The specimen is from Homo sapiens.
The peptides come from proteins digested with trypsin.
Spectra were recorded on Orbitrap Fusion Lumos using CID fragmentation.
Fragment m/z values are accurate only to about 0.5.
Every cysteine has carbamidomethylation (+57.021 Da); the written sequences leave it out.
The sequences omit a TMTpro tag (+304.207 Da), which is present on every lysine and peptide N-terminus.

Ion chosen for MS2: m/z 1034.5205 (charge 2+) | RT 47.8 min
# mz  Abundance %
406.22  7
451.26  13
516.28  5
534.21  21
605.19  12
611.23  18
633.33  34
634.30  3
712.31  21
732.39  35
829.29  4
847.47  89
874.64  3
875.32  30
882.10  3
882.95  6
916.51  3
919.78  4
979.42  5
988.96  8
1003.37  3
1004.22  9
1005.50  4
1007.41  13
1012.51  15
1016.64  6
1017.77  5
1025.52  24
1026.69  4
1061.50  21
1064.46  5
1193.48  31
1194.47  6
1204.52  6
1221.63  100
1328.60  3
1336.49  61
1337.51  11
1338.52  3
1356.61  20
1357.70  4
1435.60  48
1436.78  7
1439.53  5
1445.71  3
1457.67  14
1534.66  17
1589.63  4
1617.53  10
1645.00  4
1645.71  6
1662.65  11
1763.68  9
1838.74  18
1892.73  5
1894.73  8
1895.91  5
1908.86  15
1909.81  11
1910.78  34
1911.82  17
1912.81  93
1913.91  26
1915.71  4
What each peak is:
| m/z | ion |
|---|---|
| 451.26 | y1 |
| 712.31 | y3 |
| 875.32 | y4 |
| 1061.50 | y6 |
| 1221.63 | y7 |
| 1336.49 | y8 |
| 1435.60 | y9 |
| 1534.66 | y10 |
| 1662.65 | y11 |
| 406.22 | b1 |
| 534.21 | b2 |
| 633.33 | b3 |
| 732.39 | b4 |
| 847.47 | b5 |
| 1007.41 | b6 |
| 1064.46 | b7 |
| 1193.48 | b8 |
| 1356.61 | b9 |
| 1457.67 | b10 |
| 1617.53 | b11 |
| 1204.52 | y7-NH3 |
| 1645.71 | y11-NH3 |
| 516.28 | b2-H2O |
| 829.29 | b5-H2O |
| 1439.53 | b10-H2O |
| 605.19 | a3 |
| 979.42 | a6 |
| 1328.60 | a9 |
| 1589.63 | a11 |
| 611.23 | y2 or y7^2 |
| 1025.52 | parent-H2O^2 |
| 634.30 | b3 13C |
| 1194.47 | b8 13C |
| 1337.51 | y8 13C |
| 1357.70 | b9 13C |
| 1436.78 | y9 13C |
ID: TQVVDCGEYTCK (99%)
Modified residues: only the fixed ones
Formula: C75[13C]14H144N18[15N]4O29S2
Calculated mass: 2067.0262 Da
Bonds covered: 11 of 11
Organism: Homo sapiens
Residues whose order the peaks leave open: none